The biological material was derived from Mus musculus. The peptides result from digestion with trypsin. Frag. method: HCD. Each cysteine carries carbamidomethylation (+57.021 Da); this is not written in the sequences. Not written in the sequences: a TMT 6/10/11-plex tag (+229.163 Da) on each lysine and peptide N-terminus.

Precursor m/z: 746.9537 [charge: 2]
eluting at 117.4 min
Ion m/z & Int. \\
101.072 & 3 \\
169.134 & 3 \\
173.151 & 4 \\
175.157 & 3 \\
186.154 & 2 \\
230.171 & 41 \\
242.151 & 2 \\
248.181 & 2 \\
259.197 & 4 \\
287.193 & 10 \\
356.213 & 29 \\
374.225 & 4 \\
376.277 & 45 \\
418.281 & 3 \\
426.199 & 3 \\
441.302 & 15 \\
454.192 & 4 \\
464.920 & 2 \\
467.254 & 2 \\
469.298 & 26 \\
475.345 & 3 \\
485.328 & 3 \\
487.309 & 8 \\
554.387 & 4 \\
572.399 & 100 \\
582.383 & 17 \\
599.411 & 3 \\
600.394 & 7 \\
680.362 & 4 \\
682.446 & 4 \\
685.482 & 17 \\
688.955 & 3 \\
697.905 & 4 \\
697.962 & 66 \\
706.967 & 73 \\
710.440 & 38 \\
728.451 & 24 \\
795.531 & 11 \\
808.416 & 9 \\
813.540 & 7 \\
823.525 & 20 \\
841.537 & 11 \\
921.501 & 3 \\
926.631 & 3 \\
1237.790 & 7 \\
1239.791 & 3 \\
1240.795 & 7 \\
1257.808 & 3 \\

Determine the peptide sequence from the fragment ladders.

Since the precursor at m/z 746.9537 has charge 2+, its neutral mass is 1491.893 Da.

y ladder from the C-terminus, baseline water + proton = 19.018:
y1 376.277: +357.259 = K(+229.16)
y2 475.345: +99.068 = V
y3 572.399: +97.054 = P
y4 685.482: +113.083 = L/I
y5 813.540: +128.058 = Q
y6 926.631: +113.091 = L/I
From: last y ion; to: whole peptide (MH+); difference: 566.27 = a gap of unknown composition

Take a proton (1.007) as the start and read the b series from the N-terminus:
b1 287.193: +286.186 = G with the terminal +229.16
b2 454.192: +166.999 = S(+79.97)
b4 680.362: +226.170 = perhaps L/I + L/I
b5 808.416: +128.054 = Q
b6 921.501: +113.085 = L/I
(MH+ - H2O) less the final b ion: 553.39 = a gap of unknown composition

From b 454.192, y 926.631 and the neutral mass: 113.08 = L/I

The peptide that matches is GS(+79.97)LLQIPVK, with a calculated mass of 1491.883 Da. The steps do not tell L from I, so the letters chosen there are not shown by the ladders.

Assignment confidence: 99%
What each peak is: 101.072 (imm. Q), 230.171 (intact tag), 242.151 (int(LQ)), 259.197 (a1), 287.193 (b1), 356.213 (b2-H3PO4), 376.277 (y1), 426.199 (a2), 454.192 (b2), 469.298 (b3-H3PO4), 475.345 (y2), 554.387 (y3-H2O), 572.399 (y3), 582.383 (b4-H3PO4), 680.362 (b4), 685.482 (y4), 697.962 (prec-H3PO4^2), 710.440 (b5-H3PO4), 808.416 (b5), 813.540 (y5), 823.525 (b6-H3PO4), 921.501 (b6), 926.631 (y6)